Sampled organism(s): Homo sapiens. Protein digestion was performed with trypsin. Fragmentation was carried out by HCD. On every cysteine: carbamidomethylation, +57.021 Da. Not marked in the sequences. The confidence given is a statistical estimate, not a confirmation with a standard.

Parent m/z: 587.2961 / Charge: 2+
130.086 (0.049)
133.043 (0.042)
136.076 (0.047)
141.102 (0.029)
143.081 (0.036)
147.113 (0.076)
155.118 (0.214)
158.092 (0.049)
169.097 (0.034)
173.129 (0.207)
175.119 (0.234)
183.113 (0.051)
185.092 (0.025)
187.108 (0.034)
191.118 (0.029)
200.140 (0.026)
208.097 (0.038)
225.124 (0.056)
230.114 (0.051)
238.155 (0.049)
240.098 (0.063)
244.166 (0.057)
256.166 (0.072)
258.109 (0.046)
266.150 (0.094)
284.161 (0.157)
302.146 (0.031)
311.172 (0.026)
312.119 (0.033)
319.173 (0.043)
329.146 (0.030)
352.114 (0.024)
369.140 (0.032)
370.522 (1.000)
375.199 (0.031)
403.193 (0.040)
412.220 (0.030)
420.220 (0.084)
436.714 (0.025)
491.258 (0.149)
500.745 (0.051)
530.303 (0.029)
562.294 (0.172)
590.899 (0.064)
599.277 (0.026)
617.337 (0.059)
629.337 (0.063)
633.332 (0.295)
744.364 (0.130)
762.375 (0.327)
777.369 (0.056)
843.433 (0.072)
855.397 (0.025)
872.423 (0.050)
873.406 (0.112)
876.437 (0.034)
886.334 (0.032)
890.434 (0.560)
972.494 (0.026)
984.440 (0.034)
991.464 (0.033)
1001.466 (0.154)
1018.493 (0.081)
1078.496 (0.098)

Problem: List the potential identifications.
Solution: (ac)-LQQEAAATGSR
How sure: almost certain, 99%
Other candidates: none

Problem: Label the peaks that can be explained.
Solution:
143.081	int(AA)
158.092	y1-17
175.119	y1
230.114	int(ATG)
240.098	int(QE-18)
256.166	a2
258.109	int(QE)
266.150	b2-18
284.161	b2
302.146	y3-17
319.173	y3
329.146	int(QEA)
403.193	y4-17
412.220	b3
420.220	y4
436.714	y9-18^2
491.258	y5
500.745	y10-18^2
562.294	y6
633.332	y7
744.364	y8-18
762.375	y8
872.423	y9-18
873.406	y9-17
890.434	y9
1001.466	y10-17
1018.493	y10

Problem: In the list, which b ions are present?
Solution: b2 and b3.

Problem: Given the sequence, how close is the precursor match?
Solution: The theoretical m/z is 587.2966, which gives an error of -0.8 ppm.